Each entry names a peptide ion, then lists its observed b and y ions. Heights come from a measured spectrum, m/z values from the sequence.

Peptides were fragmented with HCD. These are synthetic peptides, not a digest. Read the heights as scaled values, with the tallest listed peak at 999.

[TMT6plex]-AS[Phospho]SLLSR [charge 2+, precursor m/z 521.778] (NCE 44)
175.119	999	y1
262.151	180	y2
301.207	250	b1
375.235	90	y3
468.206	50	b2
488.319	70	y4
555.238	30	b3
575.351	180	y5
668.322	60	b4

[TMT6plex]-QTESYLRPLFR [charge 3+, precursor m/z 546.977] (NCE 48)
120.081	579	imm F
175.119	999	y1
266.666	30	y4^2
322.187	160	y2
358.229	519	b1
401.258	30	y6^2
435.271	130	y3
459.276	370	b2
482.790	20	y7^2
526.306	110	y8^2
532.324	899	y4
554.303	100	b7^2
588.319	559	b3
641.351	50	y10^2
675.351	529	b4
838.414	130	b5
951.498	50	b6

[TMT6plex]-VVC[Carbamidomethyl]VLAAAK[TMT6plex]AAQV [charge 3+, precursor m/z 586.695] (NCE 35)
118.086	30	y1
246.145	90	y2
329.239	70	b1
428.307	150	b2
588.338	559	b3
685.933	390	b9^2
687.406	999	b4
721.452	260	b10^2
745.477	130	y5
756.970	250	b11^2
800.490	250	b5
816.514	140	y6
821.000	40	b12^2
871.527	90	b6
887.551	140	y7
942.564	50	b7
958.588	130	y8
1013.602	60	b8

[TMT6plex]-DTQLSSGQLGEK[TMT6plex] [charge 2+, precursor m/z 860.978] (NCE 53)
345.197	999	b1
376.276	180	y1
446.245	410	b2
505.318	30	y2
562.340	70	y3
574.303	420	b3
675.424	20	y4
687.387	80	b4
774.419	40	b5
861.452	20	b6
918.473	20	b7